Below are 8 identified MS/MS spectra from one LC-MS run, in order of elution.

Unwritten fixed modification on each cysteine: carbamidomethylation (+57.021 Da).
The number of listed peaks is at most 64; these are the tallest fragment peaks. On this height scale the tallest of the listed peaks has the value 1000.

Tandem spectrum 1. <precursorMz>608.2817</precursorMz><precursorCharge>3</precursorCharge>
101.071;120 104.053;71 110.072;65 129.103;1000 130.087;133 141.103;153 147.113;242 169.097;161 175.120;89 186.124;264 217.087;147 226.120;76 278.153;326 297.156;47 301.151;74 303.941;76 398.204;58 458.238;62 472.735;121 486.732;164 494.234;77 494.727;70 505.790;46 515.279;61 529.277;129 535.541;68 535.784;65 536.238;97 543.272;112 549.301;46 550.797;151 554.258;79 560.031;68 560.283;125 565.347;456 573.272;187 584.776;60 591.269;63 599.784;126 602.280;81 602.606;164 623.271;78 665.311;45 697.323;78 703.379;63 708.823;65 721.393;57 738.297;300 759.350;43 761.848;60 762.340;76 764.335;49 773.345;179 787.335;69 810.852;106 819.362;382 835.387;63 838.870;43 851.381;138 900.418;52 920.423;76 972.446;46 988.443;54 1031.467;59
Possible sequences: {"GKDEKYNHIDESEMK": "near certain"}
Chemical formula: C76H119N21O29S
Bond coverage: 11 of 14
Identified fragments:
y1-18 129.103
y13^2 819.362
y2 278.153
y6 738.297
b2 186.124
y1 147.113
b13^2 773.345
prec-17^3 602.606
b8^2 486.732
b2-17 169.097
y7 851.381
y1-17 130.087
b9^2 543.272
y13-17^2 810.852
internal DEKY 536.238
prec-18^3 602.280
y5 623.271
y11^2 697.323
y4 494.234
b3 301.151
imm M 104.053
y8^2 494.727
b12^2 708.823
imm H 110.072
b7 835.387
y12^2 761.848
y8 988.443
b13-18^2 764.335
b8 972.446
b11^2 665.311
b14^2 838.870

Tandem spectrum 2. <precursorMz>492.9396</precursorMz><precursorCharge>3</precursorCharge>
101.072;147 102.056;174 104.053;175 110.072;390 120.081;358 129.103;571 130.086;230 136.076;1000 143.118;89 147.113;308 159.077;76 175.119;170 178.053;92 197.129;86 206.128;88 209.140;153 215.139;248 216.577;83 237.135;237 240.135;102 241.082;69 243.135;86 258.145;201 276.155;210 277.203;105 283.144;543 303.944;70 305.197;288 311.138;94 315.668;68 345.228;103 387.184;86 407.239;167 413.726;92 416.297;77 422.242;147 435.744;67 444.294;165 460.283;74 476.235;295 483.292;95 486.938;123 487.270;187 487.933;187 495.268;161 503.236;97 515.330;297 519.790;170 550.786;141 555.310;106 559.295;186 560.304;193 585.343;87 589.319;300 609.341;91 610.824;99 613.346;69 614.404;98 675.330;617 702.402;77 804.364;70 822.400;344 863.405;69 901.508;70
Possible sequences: {"QKKFDQLLAEEK": "very likely"}
Chemical formula: C66H109N17O21
Bond coverage: 6 of 11
Identified fragments:
y1-18 129.103
imm F 120.081
y1 147.113
y5 589.319
y4 476.235
y1-17 130.086
y2 276.155
y2-18 258.145
prec-18^3 iso1 487.270
imm E 102.056
a1 101.072
prec-18^3 486.938
b2-17 240.135
y10^2 610.824
y3-18 387.184
y6 702.402
b5-17^2 315.668
b7-18^2 435.744

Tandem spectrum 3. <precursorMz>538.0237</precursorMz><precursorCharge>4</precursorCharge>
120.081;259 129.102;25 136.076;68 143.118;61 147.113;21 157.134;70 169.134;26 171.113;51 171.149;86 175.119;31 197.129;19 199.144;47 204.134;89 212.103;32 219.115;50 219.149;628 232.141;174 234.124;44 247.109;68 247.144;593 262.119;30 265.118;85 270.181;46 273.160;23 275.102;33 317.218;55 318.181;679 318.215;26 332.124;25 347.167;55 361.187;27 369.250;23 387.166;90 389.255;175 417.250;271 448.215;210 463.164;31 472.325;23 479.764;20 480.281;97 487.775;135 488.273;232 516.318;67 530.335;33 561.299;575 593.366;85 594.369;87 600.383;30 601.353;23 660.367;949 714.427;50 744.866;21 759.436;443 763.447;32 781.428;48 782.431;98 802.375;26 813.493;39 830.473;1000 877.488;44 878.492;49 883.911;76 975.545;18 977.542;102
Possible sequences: {"VVAIYDYTKDKDDELSFK": "very likely"}
Chemical formula: C98H149N21O33
Bond coverage: 6 of 17
Identified fragments:
imm F 120.081
a2 171.149
y14^2 883.911
imm Y 136.076
b2 199.144
b3 270.181
y13^2 802.375
y1-18 129.102
y1 147.113
y12^2 744.866
Probable second peptide in the scan: VFAVVITDGR, 2+, precursor 538.81. Ions: y1 175.119, y2 232.141, b2 247.144, b3 318.181, y3 347.167, b4 417.250, y4 448.215, b5 516.318, y5 561.299, y6 660.367, y7 759.436, y8 830.473, y9 977.542

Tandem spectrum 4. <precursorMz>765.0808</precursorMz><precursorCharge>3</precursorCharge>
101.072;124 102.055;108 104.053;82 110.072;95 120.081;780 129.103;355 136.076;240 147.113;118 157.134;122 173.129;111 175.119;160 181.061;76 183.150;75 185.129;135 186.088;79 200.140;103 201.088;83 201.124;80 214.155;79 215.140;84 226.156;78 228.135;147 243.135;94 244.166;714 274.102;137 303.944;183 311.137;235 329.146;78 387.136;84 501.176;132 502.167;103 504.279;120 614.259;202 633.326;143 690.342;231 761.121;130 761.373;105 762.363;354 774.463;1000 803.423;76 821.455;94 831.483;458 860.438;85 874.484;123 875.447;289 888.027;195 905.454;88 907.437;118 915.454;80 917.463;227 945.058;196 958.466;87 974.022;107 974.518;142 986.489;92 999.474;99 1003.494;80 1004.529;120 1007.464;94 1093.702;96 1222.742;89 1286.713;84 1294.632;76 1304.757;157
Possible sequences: {"ESGMNLNPEVEGTLIRVPIPK": "very likely"}
Chemical formula: C100H169N27O32S
Bond coverage: 8 of 20
Identified fragments:
y14^2 774.463
y2 244.166
y15^2 831.483
y1-18 129.103
b6-18 614.259
y16^2 888.027
b3 274.102
b5-18 501.176
y1 147.113
a1 102.055
y10 1093.702
y11 1222.742
b4-18 387.136
imm M 104.053
y2-18 226.156
Probable second peptide in the scan: VFDKYMTISGFQIEETIDR, 3+, precursor 764.71. Ions: y1 175.119, y4 504.279, y5 633.326, y6 762.363, y7 875.447, y11 1294.632

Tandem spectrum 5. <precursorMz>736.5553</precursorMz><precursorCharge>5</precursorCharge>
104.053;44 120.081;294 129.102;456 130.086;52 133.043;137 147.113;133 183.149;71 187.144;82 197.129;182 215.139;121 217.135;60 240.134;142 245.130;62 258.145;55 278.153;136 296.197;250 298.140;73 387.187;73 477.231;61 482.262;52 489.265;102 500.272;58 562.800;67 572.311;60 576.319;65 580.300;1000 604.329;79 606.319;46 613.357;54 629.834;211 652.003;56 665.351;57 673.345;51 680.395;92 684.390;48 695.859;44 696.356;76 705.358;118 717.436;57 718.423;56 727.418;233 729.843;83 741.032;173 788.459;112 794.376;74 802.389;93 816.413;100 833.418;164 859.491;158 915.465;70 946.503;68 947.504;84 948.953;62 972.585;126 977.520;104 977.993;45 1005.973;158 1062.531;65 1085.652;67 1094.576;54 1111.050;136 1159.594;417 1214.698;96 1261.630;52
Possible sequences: {"VKAHIMPAEFSSCPLNSDEAVNKWLHFYEMK": "very likely"}
Chemical formula: C166H248N42O47S3
Bond coverage: 11 of 30
Identified fragments:
y1-18 129.102
imm F 120.081
y18^3 741.032
y16^2 1005.973
imm C(cam) 133.043
y2 278.153
y18^2 1111.050
y1 147.113
b9 977.520
b9^2 489.265
b6 680.395
b13^2 729.843
y19^3 794.376
internal PAE 298.140
b10^2 562.800
y17^2 1062.531
y15^2 948.953
y1-17 130.086
b11^2 606.319
imm M 104.053
Probable second peptide in the scan: EKEILAAIAADLSK, 2+, precursor 736.42. Ions: b2 258.145, b3 387.187, b4 500.272, y6 604.329, b5 613.357, b6 684.390, y9 859.491, y11 1085.652, y12 1214.698

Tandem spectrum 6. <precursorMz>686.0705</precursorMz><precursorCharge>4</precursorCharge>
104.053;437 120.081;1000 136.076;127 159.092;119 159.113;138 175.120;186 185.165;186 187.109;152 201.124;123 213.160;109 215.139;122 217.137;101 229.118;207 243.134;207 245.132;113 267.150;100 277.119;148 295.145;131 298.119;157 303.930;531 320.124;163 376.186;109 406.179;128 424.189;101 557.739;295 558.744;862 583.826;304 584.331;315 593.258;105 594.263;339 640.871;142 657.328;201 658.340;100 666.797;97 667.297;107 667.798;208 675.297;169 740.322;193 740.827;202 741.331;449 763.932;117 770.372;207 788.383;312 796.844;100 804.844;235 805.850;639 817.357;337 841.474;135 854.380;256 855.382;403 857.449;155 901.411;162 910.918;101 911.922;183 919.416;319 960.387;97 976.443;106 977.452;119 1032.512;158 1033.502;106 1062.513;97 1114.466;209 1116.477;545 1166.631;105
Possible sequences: {"VSDTGSAGLMLVEFFAPW[Oxidation]CGHCKR": "very likely", "VSDTGSAGLMLVEFFAP[Oxidation]WCGHCKR": "long shot"}
Chemical formula: C120H181N33O35S3
Bond coverage: 14 of 23
Identified fragments, taking the likeliest candidate:
imm F 120.081
y8^2 558.744
y12^2 805.850
y8 1116.477
y11^2 741.331
imm M 104.053
y13^2 855.382
y9^2 594.263
y6 817.357
b10 919.416
b9 788.383
y10^2 667.798
b9-18 770.372
internal VE 229.118
y5 657.328
y1 175.120
internal LV-28 185.165
y14^2 911.922
b8 675.297
b10-18 901.411
b11 1032.512
b2 187.109
internal EF 277.119
a2 159.113
internal FF 295.145
internal EFF-18 406.179
internal VE-28 201.124
imm W 159.092
y15^2 977.452
internal LM 245.132
internal LV 213.160
internal VEF 376.186
internal LM-28 217.137
internal EFF 424.189
y12-18^2 796.844
internal FF-28 267.150
y17^2 1062.513

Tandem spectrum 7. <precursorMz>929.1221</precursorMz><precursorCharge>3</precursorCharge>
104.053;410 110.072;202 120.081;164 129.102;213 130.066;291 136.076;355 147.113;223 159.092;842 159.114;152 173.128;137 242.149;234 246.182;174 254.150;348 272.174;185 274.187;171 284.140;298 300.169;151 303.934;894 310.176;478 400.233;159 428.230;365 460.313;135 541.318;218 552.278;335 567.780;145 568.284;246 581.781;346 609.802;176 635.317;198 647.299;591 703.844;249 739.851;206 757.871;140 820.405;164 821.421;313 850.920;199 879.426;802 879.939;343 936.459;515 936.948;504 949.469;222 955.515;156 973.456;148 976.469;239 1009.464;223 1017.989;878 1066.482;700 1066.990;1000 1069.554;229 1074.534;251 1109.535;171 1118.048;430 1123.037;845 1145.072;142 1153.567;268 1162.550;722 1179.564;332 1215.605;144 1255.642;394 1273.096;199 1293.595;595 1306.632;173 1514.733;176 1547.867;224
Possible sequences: {"GALWILGEYCSTKEDIQSVMTEVR": "very likely"}
Chemical formula: C121H193N31O40S2
Bond coverage: 10 of 23
Identified fragments:
y18^2 iso1 1066.990
b18-17^2 1017.989
y19^2 1123.037
imm W 159.092
y18^2 1066.482
imm M 104.053
b4 428.230
imm Y 136.076
y20^2 1179.564
y7 821.421
b3 242.149
y8 949.469
b5 541.318
y5 635.317
y11 1306.632
y2 274.187
a4 400.233
y16^2 973.456

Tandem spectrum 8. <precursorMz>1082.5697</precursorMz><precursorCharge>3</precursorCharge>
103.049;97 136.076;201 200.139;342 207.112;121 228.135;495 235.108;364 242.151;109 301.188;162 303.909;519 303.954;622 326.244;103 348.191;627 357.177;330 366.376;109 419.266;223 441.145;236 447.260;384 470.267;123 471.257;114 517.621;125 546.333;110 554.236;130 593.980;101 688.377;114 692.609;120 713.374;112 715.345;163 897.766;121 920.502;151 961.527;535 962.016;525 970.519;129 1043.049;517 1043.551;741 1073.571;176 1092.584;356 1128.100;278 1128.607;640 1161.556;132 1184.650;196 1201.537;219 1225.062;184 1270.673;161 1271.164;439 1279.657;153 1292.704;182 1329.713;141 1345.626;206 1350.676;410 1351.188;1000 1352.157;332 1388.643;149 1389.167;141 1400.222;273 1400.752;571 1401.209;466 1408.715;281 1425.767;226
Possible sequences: {"YALVVCGDIAVYPSGNARPTGGAGAVAMLIGPK": "very likely"}
Chemical formula: C144H233N39O42S2
Bond coverage: 11 of 32
Identified fragments:
b28-18^2 1351.188
y22^2 iso1 1043.551
y24^2 iso1 1128.607
b3 348.191
y21^2 961.527
y22^2 1043.049
internal GAV 228.135
y28^2 1350.676
b4 447.260
b2 235.108
y23^2 1092.584
internal GDIA 357.177
y24^2 1128.100
y29^2 1400.222
a4 419.266
imm Y 136.076
y25^2 1184.650
y3 301.188
y27^2 1270.673
y10-17^2 470.267
a2 207.112
b5 546.333
internal AVA 242.151

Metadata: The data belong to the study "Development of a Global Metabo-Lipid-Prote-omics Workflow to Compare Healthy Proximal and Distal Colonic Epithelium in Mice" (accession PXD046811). Sample organism: Mus musculus. Proximal and distal colonic epithelium of healthy wild-type mice were compared using a combined metabolomics, lipidomics and proteomics workflow. Each colon region was sampled from four mice in three biopsies each. The proteomics data are label-free. Experimental condition: genotype: wild type; health: healthy. Enzyme used for proteolysis: trypsin. Fragment spectra were generated by HCD and measured on Q Exactive HF-X.